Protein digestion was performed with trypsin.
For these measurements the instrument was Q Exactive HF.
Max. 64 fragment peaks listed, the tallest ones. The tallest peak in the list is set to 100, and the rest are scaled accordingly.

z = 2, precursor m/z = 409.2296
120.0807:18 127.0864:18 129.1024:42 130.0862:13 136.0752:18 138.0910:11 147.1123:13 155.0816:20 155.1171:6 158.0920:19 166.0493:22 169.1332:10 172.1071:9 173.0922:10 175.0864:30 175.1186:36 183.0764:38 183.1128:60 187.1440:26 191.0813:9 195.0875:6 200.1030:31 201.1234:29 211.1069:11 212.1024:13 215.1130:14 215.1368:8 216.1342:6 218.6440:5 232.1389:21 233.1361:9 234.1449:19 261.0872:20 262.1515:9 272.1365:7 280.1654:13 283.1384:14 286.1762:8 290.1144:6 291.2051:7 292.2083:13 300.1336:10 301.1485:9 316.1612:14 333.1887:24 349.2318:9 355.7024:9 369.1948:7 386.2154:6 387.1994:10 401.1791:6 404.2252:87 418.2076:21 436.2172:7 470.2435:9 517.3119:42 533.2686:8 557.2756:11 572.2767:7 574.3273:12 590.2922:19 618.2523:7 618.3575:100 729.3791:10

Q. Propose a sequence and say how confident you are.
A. AQTIATGR
Posterior probability: 0.99
Close rivals: n/a

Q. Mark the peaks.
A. 175.1186 = y1, 232.1389 = y2, 333.1887 = y3, 404.2252 = y4, 517.3119 = y5, 618.3575 = y6, 200.1030 = b2, 301.1485 = b3, 158.0920 = y1-NH3, 215.1130 = y2-NH3, 316.1612 = y3-NH3, 386.2154 = y4-H2O, 387.1994 = y4-NH3, 729.3791 = y7-NH3, 183.0764 = b2-NH3, 283.1384 = b3-H2O, 172.1071 = a2, 155.0816 = int. AT-H2O, 173.0922 = int. AT, 187.1440 = int. TI-CO, 215.1368 = int. TI, 286.1762 = int. TIA

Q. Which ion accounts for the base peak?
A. What appears at m/z 618.3575 is y6, namely the last 6 residues (TIATGR), charge 1+.

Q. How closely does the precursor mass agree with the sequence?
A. The error is -0.9 ppm relative to the theoretical m/z of 409.2300.